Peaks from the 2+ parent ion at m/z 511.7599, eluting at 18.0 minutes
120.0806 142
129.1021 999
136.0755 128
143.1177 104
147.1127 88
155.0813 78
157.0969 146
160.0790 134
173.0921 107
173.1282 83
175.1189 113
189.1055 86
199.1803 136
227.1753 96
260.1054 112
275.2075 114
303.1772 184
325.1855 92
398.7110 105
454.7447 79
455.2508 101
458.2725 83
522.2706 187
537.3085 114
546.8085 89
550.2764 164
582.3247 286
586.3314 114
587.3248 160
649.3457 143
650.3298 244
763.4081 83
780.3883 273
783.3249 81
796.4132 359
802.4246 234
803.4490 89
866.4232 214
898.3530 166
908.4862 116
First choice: GVCLQVM(+15.99)TR
Assignment confidence: very high
Formula: C41H75N13O13S2; Precursor error: +0.4 ppm; Explained intensity: 39%; Bond coverage: 5 of 8; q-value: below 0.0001; Protein match: Small ribosomal subunit protein uS12 (rpsL, B2UMU4); Position in protein: 32-40; Protein's organism: Akkermansia muciniphila; Observed mass: 1021.505 Da; Order not shown by the fragments: G1-V2, V6-T8
Explained peaks:
a2: 129.10
b2: 157.10
y1: 175.12
b3: 260.11
y4-CH4SO: 458.27
y4: 522.27
y5-CH4SO: 586.33
y5: 650.33
y6: 763.41
y7-CH4SO: 802.42
y7: 866.42

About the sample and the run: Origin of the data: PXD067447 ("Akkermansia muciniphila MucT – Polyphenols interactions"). The biological material was derived from Akkermansia muciniphila ATCC BAA-835. Sample details: strain: MucT (ATCC BAA-835); material: cells; medium: basal medium; treatment: vehicle control; time: 21 h. The peptides result from digestion with trypsin. How were the spectra acquired? On Orbitrap Exploris 480, using HCD.